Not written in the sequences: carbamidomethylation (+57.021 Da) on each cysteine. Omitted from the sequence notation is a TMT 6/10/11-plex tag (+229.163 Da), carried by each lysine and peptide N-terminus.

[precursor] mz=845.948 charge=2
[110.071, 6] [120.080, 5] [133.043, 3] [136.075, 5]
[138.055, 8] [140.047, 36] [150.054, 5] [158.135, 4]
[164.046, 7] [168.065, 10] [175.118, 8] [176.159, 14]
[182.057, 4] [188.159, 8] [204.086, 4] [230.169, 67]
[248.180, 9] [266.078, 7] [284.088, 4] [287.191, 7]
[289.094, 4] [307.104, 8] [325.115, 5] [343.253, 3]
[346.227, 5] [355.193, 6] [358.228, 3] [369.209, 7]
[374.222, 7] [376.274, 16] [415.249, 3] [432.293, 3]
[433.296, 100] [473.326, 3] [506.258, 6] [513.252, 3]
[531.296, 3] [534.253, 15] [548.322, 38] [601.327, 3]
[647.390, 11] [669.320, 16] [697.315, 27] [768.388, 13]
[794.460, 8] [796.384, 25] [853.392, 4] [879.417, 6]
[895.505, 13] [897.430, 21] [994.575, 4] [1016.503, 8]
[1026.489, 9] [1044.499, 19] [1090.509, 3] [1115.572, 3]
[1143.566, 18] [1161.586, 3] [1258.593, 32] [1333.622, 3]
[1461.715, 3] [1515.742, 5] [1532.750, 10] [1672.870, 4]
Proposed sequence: GSCYVTFVDGK - high, 99%
Mods: only the fixed ones | Calculated mass: 1689.8802 Da | Intensity explained: 70% | Backbone bonds with an ion: 10 of 10 | From protein: C-type lectin domain-containing protein (NEMVEDRAFT_v1g66344, A7RGE2) | Organism: Nematostella vectensis | Precursor neutral mass: 1689.881 Da
Fragment matches:
120.080  immonium F
133.043  immonium C(cam)
136.075  immonium Y
230.169  intact tag
287.191  b1
346.227  a2
374.222  b2
376.274  y1
433.296  y2
506.258  a3
531.296  y3-NH3
534.253  b3
548.322  y3
647.390  y4
669.320  a4
697.315  b4
768.388  a5
794.460  y5
796.384  b5
879.417  b6-H2O
895.505  y6
897.430  b6
994.575  y7
1016.503  a7
1026.489  b7-H2O
1044.499  b7
1115.572  a8
1143.566  b8
1258.593  b9

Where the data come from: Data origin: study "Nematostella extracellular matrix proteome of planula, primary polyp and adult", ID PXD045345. Sample: Nematostella vectensis. Mesoglea decellularized with N-lauryl-sarcosinate and water washes; proteins solubilized in 1 M DTT at 90 °C, TCA precipitated, SP3 trypsin digestion, TMT10plex labelling pooled as TMT9plex, offline high pH RP fractionation, LC-MS/MS on Q Exactive. Experimental condition: material: decellularized mesoglea (extracellular matrix). The peptides come from proteins digested with trypsin. The peptides were measured on Q Exactive.